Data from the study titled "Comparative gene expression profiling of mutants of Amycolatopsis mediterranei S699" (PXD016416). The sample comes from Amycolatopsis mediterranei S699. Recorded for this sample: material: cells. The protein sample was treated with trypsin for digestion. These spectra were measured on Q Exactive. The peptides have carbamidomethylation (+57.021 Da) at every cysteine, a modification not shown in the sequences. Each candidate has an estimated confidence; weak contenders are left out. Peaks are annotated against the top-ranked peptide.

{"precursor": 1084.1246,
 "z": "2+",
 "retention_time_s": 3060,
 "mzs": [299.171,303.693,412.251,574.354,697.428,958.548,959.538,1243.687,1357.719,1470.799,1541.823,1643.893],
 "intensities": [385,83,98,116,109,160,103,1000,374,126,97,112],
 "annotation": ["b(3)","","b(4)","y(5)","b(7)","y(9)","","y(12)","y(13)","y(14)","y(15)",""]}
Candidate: LGQLLTALNPTSPTSVTVQVK (prob. 90%)
Chemical formula: C96H167N25O31; Theoretical neutral mass: 2166.2260 Da; Precursor error: +4.0 ppm; Explained intensity: 89%; Backbone bonds with an ion: 8 of 20; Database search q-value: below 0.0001; From protein: D-3-phosphoglycerate dehydrogenase (RAM_08605, A0A9R0U723); Residues: 337-357; Neutral mass: 2166.235 Da; Residues whose order the peaks leave open: L1-Q3, L5-T6, P10-S12, P13-V16, T17-K21